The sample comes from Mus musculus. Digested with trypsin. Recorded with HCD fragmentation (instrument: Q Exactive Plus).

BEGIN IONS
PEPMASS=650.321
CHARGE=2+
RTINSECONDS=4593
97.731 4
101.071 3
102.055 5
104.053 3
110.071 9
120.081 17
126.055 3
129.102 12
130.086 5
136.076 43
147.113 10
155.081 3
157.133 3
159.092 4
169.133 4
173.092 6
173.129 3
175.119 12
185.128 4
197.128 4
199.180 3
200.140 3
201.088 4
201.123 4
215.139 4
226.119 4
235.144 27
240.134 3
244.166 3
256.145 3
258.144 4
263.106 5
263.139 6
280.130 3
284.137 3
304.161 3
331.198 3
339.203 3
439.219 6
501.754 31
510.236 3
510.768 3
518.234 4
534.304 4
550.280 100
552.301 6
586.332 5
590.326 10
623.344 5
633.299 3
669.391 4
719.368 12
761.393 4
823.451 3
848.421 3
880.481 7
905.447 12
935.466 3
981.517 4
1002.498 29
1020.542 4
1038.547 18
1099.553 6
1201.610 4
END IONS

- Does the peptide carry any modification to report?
  Negative.

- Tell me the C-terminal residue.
  Arginine, symbol R.

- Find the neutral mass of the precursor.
  1298.627 Da [(m/z − 1.00728) × 2].

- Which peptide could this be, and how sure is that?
  EAPPWENTSLR [99%]

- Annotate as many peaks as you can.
  y1 at 175.12, y5 at 590.33, y6 at 719.37, y7 at 905.45, y8 at 1002.50, y8++ at 501.75, y9 at 1099.55, y9++ at 550.28, b2 at 201.09, b3-H2O at 280.13, a1 at 102.06, a2 at 173.09, internal SL-CO at 173.13, internal SL at 201.12, internal PW-CO at 256.15, internal PW at 284.14, internal PPWE at 510.24, imm W at 159.09

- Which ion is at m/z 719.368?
  Ion y6 is the peak at m/z 719.368: the last 6 residues (ENTSLR), charge 1+.

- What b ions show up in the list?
  b2.